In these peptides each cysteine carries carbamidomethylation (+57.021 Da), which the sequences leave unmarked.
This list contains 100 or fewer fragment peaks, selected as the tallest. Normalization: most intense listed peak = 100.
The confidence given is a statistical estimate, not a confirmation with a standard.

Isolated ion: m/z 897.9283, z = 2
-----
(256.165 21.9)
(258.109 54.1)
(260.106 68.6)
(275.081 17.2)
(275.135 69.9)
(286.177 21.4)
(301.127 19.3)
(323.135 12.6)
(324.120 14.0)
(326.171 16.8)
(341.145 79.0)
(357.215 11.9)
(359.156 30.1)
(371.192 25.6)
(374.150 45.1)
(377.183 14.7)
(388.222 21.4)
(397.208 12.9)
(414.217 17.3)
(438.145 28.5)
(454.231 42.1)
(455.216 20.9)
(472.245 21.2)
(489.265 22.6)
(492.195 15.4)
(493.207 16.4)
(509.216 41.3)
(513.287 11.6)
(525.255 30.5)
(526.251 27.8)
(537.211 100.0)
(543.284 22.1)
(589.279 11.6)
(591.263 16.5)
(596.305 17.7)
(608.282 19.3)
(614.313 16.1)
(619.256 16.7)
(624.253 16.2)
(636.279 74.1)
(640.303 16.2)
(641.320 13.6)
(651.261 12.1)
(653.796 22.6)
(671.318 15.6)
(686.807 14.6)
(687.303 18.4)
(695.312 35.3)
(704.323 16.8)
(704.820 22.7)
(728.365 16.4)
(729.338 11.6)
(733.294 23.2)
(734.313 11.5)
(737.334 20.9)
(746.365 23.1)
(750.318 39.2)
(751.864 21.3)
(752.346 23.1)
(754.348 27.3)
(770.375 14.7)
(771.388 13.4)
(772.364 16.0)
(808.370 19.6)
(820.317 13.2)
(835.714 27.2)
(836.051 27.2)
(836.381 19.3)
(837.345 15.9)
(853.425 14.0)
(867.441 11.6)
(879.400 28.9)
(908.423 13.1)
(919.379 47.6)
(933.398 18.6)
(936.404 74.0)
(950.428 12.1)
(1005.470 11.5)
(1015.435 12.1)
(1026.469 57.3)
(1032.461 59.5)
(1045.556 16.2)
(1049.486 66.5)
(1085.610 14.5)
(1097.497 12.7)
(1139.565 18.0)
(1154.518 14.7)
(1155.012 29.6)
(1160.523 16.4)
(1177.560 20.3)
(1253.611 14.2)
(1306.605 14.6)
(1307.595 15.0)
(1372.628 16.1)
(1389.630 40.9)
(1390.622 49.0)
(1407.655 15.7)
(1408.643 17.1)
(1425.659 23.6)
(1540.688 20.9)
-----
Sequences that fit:
- AALDNGNIFAALMDACK [90%]
Elemental formula: C76H123N21O25S2
Precursor mass error: -1.1 ppm
Explained intensity: 13%
Taxon: Myxococcus xanthus
Measured neutral mass: 1793.842 Da
Order not shown by the fragments: A1-L3, N5-G6, D14-K17
Explained peaks:
m/z 1026.469: y9
m/z 879.400: y8
m/z 371.192: b4
m/z 752.346: b8-NH3
m/z 704.820: y13-NH3++ iso1
m/z 256.165: b3
m/z 737.334: y6
m/z 808.370: y7
m/z 1139.565: y10
m/z 704.323: y13-NH3++
m/z 493.207: y4
m/z 624.253: y5
m/z 1407.655: y13-NH3
m/z 1253.611: y11
Likely also present: VCNYVNWIQQTIAAN [z=2] - b2 260.106, y3 275.135, b3 374.150, y4 388.222, y5 489.265, b4 537.211, b5 636.279, b7 936.404, b8 1049.486

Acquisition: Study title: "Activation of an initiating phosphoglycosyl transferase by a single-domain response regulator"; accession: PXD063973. Sample from Myxococcus xanthus DK 1622. The sample: strain: DK1622 background; material: cells. The protease used was trypsin. Instrument and fragmentation method: Orbitrap Exploris 480, HCD.